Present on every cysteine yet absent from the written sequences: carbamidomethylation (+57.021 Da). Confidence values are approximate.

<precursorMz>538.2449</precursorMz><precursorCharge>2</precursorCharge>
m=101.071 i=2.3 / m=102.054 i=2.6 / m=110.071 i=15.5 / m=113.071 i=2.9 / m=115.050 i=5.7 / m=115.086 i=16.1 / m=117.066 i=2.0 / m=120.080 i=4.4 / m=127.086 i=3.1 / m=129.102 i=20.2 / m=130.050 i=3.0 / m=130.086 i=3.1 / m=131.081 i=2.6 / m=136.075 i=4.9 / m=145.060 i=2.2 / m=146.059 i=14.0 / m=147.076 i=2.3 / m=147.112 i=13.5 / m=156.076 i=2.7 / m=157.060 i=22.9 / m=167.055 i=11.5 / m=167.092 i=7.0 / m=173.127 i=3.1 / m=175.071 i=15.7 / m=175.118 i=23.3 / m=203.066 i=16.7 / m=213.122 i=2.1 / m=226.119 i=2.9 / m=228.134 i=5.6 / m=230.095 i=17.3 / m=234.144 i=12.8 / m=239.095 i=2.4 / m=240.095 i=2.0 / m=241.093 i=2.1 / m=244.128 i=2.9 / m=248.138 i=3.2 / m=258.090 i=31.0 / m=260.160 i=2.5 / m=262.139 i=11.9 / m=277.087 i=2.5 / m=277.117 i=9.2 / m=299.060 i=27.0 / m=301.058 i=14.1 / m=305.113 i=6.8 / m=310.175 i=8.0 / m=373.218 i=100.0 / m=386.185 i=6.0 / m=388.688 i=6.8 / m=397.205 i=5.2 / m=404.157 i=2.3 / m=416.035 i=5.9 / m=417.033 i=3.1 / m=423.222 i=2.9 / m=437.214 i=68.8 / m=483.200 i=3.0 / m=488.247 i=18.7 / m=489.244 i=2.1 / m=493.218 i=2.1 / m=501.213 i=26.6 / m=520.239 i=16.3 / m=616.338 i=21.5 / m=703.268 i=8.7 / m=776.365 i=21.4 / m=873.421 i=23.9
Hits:
* SDPCKDPTR	0.99
Modified residues: only the fixed ones | Calculated mass: 1074.4764 Da | Error: -1.1 ppm | Bonds covered: 6 of 8 | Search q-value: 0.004 | Source protein: Corneodesmosin (CDSN, Q15517) | Location: 39-47 | Neutral mass: 1074.475 Da | Cleavage: one end was not made by the enzyme
Identified fragments:
- a2+, 175.071
- y1+, 175.118
- b2+, 203.066
- int. PC-CO, 230.095
- int. KD, 244.128
- int. PC, 258.090
- y3+, 373.218
- int. PCK, 386.185
- y6++, 388.688
- int. CKD, 404.157
- y7++, 437.214
- y4+, 488.247
- int. DPCK, 501.213
- y5+, 616.338
- b6+, 703.268
- y6+, 776.365
- y7+, 873.421

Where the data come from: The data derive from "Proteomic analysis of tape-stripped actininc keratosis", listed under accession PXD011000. Source species: Homo sapiens. The study evaluates tape stripping of the stratum corneum as a non-invasive way to profile the skin proteome in actinic keratosis. Tape strips from lesional and normal skin of five patients were analysed by label-free LC-MS/MS, each in two technical replicate injections. Conditions of this sample: material: tape-stripped skin stratum corneum; clinical group: normal skin. For digestion, trypsin was used. Instrument = Q Exactive; fragmentation = HCD.